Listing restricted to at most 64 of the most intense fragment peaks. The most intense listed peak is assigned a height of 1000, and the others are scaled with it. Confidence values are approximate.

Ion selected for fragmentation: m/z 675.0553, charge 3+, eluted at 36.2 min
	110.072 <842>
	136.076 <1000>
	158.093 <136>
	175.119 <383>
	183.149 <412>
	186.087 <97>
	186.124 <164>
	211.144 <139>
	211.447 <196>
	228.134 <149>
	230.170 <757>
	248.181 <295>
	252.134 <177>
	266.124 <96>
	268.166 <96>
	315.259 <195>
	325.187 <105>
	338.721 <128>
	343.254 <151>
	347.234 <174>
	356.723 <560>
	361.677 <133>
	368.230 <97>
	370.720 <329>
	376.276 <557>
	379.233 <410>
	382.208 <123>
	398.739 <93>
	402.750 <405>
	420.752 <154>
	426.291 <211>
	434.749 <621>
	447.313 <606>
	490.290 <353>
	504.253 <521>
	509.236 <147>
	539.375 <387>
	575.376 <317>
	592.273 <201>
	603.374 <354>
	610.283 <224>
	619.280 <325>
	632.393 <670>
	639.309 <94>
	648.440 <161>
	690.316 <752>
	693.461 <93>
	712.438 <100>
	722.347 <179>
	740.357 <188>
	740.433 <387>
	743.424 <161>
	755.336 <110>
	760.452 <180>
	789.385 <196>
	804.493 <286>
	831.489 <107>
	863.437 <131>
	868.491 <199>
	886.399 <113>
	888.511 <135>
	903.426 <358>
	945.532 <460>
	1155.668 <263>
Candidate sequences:
1) [TMT6plex]-IM[Oxidation]IHQPLGGAQGQAK[TMT6plex]	0.99
Mods: a TMT 6/10/11-plex tag on the N-terminus, oxidation on M2 and a TMT 6/10/11-plex tag on K15
Molecular formula: C83[13C]8H153N23[15N]2O24S
Matched intensity: 50%
Bond coverage: 13 of 14
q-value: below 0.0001
Protein match: ATP-dependent Clp protease proteolytic subunit 1 (clpP1, P54415)
Position in protein: 118-132
Protein's organism: Synechococcus elongatus
Neutral mass: 2022.144 Da
Peak labels:
y_1 376.276
y_2 447.313
y_3 575.376
y_4 632.393
y_5 760.452
y_6 831.489
y_7 888.511
y_8 945.532
y_10 1155.668
b_1 343.254
b_2 490.290
b_3 603.374
b_4 740.433
b_4^2 370.720
b_5 868.491
b_5^2 434.749
y_5-NH3 743.424
b_2-CH4SO 426.291
b_3-CH4SO 539.375
b_5-CH4SO 804.493
a_1 315.259
a_4 712.438
GGA internal 186.087
LGG internal 228.134
PLG internal 268.166
PLGG internal 325.187
H immonium 110.072
cleaved tag 230.170

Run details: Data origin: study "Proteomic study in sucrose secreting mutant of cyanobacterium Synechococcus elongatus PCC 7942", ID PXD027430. The sample analysed here came from Synechococcus elongatus PCC 7942 = FACHB-805. Conditions of this sample: strain: PCC 7942. Digestion was done with trypsin. The instrument used was Q Exactive HF.